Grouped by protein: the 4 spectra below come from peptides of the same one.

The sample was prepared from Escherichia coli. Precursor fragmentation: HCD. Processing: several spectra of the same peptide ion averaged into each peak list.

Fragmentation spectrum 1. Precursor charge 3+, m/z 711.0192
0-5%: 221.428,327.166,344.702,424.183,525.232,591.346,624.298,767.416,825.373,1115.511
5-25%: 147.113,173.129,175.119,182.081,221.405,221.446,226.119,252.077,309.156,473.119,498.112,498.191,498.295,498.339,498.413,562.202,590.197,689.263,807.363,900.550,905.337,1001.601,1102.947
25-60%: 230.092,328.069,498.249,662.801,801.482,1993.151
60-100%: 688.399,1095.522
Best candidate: H(+79.97)ESGVVTDPQTVLPTTTLR
How sure: 0.99
Interpreted peaks:
y1	175.119
internal PQT-H2O	309.156
internal PQT	327.166
y6²⁺	344.702
b4-H2O	473.119
a5	562.202
b5	590.197
y5	591.346
y6	688.399
b6	689.263
y7	801.482
y8	900.550
b8	905.337
y9	1001.601

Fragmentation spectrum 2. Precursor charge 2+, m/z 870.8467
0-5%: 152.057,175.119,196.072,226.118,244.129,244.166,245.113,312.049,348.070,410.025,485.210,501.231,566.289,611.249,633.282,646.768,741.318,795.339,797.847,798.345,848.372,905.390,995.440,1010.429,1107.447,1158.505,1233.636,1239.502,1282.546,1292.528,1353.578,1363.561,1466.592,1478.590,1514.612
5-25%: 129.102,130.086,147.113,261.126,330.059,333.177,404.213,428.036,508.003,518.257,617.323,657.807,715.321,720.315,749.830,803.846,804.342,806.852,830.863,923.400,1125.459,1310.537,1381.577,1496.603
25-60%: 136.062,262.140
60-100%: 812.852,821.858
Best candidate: GSS(+79.97)DRYFQSDNAADK
How sure: 0.95
Interpreted peaks:
y1-H2O	129.102
y1-NH3	130.086
y1	147.113
y2-H2O	244.129
y2-NH3	245.113
y2	262.140
y3	333.177
y4	404.213
b5-H3PO4	485.210
y5-NH3	501.231
y5	518.257
y6	633.282
y11²⁺	657.807
y12²⁺	715.321
y7	720.315
y13-H3PO4²⁺	749.830
b7-H3PO4	795.339
precursor-H3PO4²⁺	821.858
y8	848.372
b8-H3PO4	923.400
y9	995.440
b9-H3PO4	1010.429
b10-H3PO4	1125.459
y10	1158.505
b11-H3PO4	1239.502
b12-H3PO4	1310.537
b13-H3PO4	1381.577
b14-H3PO4	1496.603

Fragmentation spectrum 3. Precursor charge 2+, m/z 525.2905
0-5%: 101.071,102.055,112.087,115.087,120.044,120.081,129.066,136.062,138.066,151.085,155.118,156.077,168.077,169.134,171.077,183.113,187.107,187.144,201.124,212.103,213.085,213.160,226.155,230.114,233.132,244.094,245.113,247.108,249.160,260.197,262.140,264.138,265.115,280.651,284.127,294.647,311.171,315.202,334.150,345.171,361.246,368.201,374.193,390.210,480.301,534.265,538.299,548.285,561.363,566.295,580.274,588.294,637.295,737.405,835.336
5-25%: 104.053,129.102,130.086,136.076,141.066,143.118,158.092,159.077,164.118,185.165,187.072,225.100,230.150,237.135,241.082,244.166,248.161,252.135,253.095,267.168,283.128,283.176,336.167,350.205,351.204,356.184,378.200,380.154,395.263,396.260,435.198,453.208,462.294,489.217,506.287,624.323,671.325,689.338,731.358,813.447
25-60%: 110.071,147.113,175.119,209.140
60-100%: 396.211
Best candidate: HVHDVTITK
How sure: 0.99
Interpreted peaks:
immonium H	110.071
y1-H2O	129.102
y1-NH3	130.086
y1	147.113
a2	209.140
y2-H2O	230.150
b2	237.135
b4²⁺	245.113
y2	248.161
y2 13C	249.160
b5²⁺	294.647
b6-H2O²⁺	336.167
b6²⁺	345.171
b3-H2O	356.184
y3	361.246
b3	374.193
internal HDVT	453.208
y4	462.294
b4	489.217
y5	561.363
b5	588.294
b6-H2O	671.325
b6	689.338
y7	813.447

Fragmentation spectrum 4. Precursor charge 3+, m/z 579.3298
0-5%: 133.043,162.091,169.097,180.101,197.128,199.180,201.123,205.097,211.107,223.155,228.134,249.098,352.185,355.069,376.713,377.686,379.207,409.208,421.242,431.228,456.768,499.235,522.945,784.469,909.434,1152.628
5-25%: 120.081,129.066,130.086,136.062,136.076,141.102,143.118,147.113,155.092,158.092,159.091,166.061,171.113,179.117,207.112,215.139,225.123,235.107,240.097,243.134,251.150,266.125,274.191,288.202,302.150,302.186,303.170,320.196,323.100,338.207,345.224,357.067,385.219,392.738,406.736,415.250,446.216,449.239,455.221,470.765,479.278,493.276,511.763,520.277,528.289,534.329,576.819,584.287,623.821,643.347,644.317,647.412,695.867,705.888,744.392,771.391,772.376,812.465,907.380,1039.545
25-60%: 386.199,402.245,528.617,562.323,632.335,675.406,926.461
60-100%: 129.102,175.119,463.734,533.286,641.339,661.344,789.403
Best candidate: GRLKEIIHQQMGGLR
How sure: 0.99
Interpreted peaks:
internal GL-CO	143.118
y1-NH3	158.092
internal GL	171.113
y1	175.119
internal EI-CO	215.139
internal IH-CO	223.155
internal EI-H2O	225.123
internal GGL	228.134
internal EI	243.134
internal IH	251.150
internal HQ	266.125
y2	288.202
y3	345.224
internal IHQ	379.207
y4-NH3	385.219
y4	402.245
y8-NH3²⁺	455.221
y8²⁺	463.734
internal EIIH	493.276
y9-NH3²⁺	511.763
y9²⁺	520.277
y5	533.286
y10²⁺	576.819
y11-H2O²⁺	632.335
y11²⁺	641.339
y6-NH3	644.317
y6	661.344
y7-NH3	772.376
y7	789.403
y8-NH3	909.434
y8	926.461
y9	1039.545
y10	1152.628

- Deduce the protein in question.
  Inosine-5'-monophosphate dehydrogenase (guaB, P0ADG7).

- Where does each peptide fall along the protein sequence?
  HESGVVTDPQTVLPTTTLR (89-107), GSSDRYFQSDNAADK (397-411), GRLKEIIHQQMGGLR (425-439), HVHDVTITK (471-479).

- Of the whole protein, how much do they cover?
  Of the 488 residues in the protein, the peptides cover 58, or 12%.